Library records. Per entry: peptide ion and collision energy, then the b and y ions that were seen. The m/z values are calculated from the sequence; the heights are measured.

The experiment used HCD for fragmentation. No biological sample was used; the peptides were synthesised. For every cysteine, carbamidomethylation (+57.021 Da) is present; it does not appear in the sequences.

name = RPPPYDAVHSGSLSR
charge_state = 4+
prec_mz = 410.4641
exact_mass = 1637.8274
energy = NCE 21
mz;norm. int.;ion
175.119;1;y1
176.111;15;b3 2+
224.637;11;b4 2+
254.161;100;b2
262.151;2;y2
306.169;1;b5 2+
343.509;1;y10 3+
351.214;11;b3
363.682;2;b6 2+
372.193;19;y7 2+
375.235;1;y3
399.201;1;b7 2+
421.728;8;y8 2+
430.214;5;y12 3+
457.246;18;y9 2+
462.267;1;y4
462.565;40;y13 3+
514.760;84;y10 2+
519.289;6;y5
596.291;38;y11 2+
606.321;18;y6
611.330;2;b5
632.807;1;b12 2+
644.818;20;y12 2+
726.357;1;b6
743.379;10;y7
842.448;1;y8
END

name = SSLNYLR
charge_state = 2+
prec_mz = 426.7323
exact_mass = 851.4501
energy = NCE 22
mz;norm. int.;ion
175.071;30;b2
175.119;8;y1
283.158;1;y4 2+
288.155;3;b3
288.203;11;y2
339.700;22;y5 2+
383.216;7;y6 2+
402.198;3;b4
451.266;31;y3
565.309;100;y4
678.393;76;y5
765.425;10;y6
END

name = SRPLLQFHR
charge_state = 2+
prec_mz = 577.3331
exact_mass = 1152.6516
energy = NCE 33
mz;norm. int.;ion
175.119;58;y1
244.140;41;b2
312.178;3;y2
455.767;23;y7 2+
459.246;7;y3
490.277;3;b8 2+
533.817;3;y8 2+
587.305;9;y4
695.420;7;b6
700.389;11;y5
813.473;4;y6
842.488;12;b7
910.526;100;y7
979.547;26;b8
END